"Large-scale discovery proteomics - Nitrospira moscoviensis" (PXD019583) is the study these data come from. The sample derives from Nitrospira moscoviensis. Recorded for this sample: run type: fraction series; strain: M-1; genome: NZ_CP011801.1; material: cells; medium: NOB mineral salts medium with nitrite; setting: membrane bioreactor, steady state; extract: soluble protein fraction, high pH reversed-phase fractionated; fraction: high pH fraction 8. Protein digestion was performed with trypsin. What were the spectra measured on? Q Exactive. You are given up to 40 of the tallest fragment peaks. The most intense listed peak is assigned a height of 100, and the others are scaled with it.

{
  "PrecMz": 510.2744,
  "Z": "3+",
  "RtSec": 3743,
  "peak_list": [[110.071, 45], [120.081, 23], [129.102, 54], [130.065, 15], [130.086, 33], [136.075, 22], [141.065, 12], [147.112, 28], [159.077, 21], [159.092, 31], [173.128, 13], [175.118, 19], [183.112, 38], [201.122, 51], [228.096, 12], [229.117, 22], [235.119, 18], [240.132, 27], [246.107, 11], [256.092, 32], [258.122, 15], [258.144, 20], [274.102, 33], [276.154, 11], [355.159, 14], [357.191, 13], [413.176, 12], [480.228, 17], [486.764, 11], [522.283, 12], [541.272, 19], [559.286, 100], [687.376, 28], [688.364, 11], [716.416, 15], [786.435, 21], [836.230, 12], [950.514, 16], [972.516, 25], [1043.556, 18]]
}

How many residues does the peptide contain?
13 residues.

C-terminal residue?
K, lysine.

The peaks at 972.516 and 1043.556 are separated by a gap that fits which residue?
The match is alanine (A): gap 71.040, residue mass 71.037.

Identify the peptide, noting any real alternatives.
* LDGTVAWVKPWEK (confidence 99%)

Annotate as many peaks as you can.
147.112 y1, 276.154 y2, 559.286 y4, 687.376 y5, 786.435 y6, 972.516 y7, 486.764 y7++, 1043.556 y8, 522.283 y8++, 229.117 b2, 129.102 y1-H2O, 130.086 y1-NH3, 130.065 y2-NH3++, 541.272 y4-H2O, 201.122 a2, 258.144 a3, 256.092 int DGT-H2O, 258.122 int AW, 274.102 int DGT, 357.191 int VAW, 413.176 int PWE, 159.092 W immonium

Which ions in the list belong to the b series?
b2.

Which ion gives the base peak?
You are looking at y4 at m/z 559.286, which corresponds to the last 4 residues (PWEK), charge 1+.

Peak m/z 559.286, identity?
Ion y4 is the peak at m/z 559.286: the last 4 residues (PWEK), charge 1+.